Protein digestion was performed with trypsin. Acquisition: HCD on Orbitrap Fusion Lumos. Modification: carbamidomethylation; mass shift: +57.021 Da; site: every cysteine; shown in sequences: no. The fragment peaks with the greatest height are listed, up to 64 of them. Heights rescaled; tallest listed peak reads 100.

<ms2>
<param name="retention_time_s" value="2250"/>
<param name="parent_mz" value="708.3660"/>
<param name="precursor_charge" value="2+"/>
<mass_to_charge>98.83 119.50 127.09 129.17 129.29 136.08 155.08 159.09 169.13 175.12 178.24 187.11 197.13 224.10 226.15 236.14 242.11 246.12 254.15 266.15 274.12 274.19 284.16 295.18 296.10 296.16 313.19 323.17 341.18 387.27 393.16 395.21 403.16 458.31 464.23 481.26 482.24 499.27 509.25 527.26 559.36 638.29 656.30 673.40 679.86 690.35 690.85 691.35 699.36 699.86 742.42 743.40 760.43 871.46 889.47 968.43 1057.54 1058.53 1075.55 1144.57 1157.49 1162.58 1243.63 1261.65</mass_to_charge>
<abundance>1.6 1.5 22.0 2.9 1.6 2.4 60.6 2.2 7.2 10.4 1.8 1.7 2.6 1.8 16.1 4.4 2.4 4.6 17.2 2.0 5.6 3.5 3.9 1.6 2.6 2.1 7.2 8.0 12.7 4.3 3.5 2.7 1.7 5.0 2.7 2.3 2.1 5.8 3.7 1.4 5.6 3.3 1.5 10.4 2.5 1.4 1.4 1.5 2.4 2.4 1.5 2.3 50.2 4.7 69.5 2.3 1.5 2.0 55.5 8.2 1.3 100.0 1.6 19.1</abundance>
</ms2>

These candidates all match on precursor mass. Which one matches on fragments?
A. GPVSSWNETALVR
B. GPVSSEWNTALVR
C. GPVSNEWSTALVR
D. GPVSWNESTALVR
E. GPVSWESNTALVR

Option E: GPVSWESNTALVR. b and y ions matched in the spectrum: 12 for A, 13 for B, 13 for C, 14 for D and 17 for E.

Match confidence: confident
Interpreted peaks:
  127.09 a2
  155.08 b2
  159.09 Imm-W
  169.13 internal PV-CO
  175.12 y1
  187.11 internal VS
  197.13 internal PV
  226.15 a3
  236.14 b3-H2O
  246.12 internal SW-CO
  254.15 b3
  266.15 internal PVS-H2O
  274.12 internal SW
  274.19 y2
  284.16 internal PVS
  313.19 a4
  323.17 b4-H2O
  341.18 b4
  387.27 y3
  403.16 internal SWE
  458.31 y4
  499.27 a5
  509.25 b5-H2O
  527.26 b5
  559.36 y5
  638.29 b6-H2O
  656.30 b6
  673.40 y6
  679.86 y12 2+
  699.36 parent-H2O 2+
  699.86 parent-NH3 2+
  742.42 y7-H2O
  743.40 y7-NH3
  760.43 y7
  871.46 y8-H2O
  889.47 y8
  1057.54 y9-H2O
  1058.53 y9-NH3
  1075.55 y9
  1144.57 y10-H2O
  1162.58 y10
  1243.63 y11-H2O
  1261.65 y11